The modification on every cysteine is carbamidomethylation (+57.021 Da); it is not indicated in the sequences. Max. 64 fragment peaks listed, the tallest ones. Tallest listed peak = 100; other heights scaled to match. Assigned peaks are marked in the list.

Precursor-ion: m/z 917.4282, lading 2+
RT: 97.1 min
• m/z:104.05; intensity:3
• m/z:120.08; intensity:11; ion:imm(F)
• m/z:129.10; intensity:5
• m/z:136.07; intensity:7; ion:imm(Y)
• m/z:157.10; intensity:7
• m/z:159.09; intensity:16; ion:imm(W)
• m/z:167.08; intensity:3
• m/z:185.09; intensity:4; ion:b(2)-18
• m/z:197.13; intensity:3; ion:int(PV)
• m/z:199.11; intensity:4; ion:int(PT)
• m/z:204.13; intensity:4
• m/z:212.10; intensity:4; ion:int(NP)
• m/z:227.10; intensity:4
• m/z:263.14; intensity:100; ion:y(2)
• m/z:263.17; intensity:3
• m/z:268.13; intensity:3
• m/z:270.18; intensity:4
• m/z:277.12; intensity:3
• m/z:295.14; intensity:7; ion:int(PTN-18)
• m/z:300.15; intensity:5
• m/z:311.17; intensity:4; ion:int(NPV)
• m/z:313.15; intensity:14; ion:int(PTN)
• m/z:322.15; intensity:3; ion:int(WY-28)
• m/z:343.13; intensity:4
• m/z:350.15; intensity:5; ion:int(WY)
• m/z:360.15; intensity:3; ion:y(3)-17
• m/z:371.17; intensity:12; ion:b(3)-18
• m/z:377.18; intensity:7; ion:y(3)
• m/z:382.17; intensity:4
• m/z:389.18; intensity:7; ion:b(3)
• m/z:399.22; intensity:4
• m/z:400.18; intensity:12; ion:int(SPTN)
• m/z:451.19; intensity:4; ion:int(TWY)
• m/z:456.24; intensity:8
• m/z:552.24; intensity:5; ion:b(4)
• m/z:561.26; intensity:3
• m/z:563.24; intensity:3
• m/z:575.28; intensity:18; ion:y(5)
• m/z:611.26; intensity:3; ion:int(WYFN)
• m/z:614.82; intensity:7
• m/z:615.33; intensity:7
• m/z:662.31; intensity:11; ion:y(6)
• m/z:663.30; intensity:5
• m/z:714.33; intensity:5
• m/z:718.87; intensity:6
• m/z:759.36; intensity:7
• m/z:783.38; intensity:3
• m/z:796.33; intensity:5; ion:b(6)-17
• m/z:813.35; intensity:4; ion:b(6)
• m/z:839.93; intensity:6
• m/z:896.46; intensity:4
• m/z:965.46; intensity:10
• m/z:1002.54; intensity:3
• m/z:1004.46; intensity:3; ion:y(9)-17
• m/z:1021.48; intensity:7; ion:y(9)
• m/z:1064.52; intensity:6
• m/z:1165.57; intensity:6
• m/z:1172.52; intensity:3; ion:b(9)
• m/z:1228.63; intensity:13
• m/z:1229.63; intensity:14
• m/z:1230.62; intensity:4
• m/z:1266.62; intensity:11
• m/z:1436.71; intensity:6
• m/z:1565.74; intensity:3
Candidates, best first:
  TTWYFNPVYSPTNPF (99%)
Calculated mass: 1832.8410 Da
Mass error: +0.5 ppm
Explained intensity: 59%
Bond coverage: 7 of 14
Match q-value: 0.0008
Species: Marchantia polymorpha
Order not fixed by the main ion series: T1-W3, F5-N6, P7-Y9, P11-T12, P14-F15

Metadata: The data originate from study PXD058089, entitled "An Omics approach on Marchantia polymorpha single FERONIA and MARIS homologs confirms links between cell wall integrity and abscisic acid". Species of origin: Marchantia polymorpha. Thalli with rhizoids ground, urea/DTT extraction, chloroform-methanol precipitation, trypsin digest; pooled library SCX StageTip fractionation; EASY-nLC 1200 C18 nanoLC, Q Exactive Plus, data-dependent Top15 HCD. Sample conditions: run type: fraction series; material: thallus with rhizoids; pooled conditions: Tak-1, Tak-2, Mpfer-1, Mpmri-1; extract: strong cation exchange fractionation; fraction: SCX fraction 5. Proteins were digested with trypsin. Fragment spectra were generated by HCD and measured on Q Exactive Plus.